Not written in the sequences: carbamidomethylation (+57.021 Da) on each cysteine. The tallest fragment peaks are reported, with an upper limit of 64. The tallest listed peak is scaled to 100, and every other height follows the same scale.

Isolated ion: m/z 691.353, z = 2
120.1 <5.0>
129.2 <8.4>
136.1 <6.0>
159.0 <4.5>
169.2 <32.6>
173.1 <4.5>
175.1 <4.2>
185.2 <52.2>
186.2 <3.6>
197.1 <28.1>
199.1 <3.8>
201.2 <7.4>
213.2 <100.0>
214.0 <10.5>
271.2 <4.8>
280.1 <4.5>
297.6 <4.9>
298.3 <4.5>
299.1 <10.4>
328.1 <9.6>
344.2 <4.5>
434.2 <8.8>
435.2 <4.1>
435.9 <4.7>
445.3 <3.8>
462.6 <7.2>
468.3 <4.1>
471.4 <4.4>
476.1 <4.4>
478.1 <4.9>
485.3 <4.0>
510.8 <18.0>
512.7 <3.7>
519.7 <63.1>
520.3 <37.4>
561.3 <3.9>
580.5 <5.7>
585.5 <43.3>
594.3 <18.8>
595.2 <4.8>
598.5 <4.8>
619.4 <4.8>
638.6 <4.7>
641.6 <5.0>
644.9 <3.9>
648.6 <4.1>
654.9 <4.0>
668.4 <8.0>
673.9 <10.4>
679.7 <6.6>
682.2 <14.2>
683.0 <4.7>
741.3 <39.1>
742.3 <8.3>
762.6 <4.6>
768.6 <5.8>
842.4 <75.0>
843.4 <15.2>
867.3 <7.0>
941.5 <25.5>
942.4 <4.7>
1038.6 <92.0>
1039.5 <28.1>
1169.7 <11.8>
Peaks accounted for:
m/z 175.1: y1 +R
m/z 434.2: y4 +TTG
m/z 594.3: y5 +C
m/z 741.3: y6 +F
m/z 842.4: y7 +T
m/z 941.5: y8 +V
m/z 471.4: y8++
m/z 1038.6: y9 +P
m/z 519.7: y9++
m/z 1169.7: y10 +M
m/z 585.5: y10++
m/z 213.2: b2 +VL
m/z 344.2: b3 +M
m/z 510.8: y9-H2O++
m/z 185.2: a2
m/z 682.2: precursor-H2O++
m/z 120.1: imm(F)
m/z 595.2: y5 iso1
m/z 742.3: y6 iso1
m/z 843.4: y7 iso1
m/z 942.4: y8 iso1
m/z 1039.5: y9 iso1
Assignment: VLMPVTFCTTGR
Est. probability: 0.99
Molecular formula: C60H100N16O17S2
Calculated monoisotopic mass: 1380.6894 Da
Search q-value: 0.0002
Precursor neutral mass: 1380.691 Da
Order not fixed by the main ion series: V1-L2, T9-G11

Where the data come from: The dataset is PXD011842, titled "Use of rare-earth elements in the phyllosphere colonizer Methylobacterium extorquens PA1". The sample material stems from Methylorubrum extorquens PA1. Recorded for this sample: strain: PA1; material: bacterial cells; setting: in planta (Arabidopsis thaliana phyllosphere). The enzyme used for digestion was trypsin. The instrument was Orbitrap Fusion, and the fragmentation method was HCD. The fragment scans are low resolution (about ±0.5 m/z).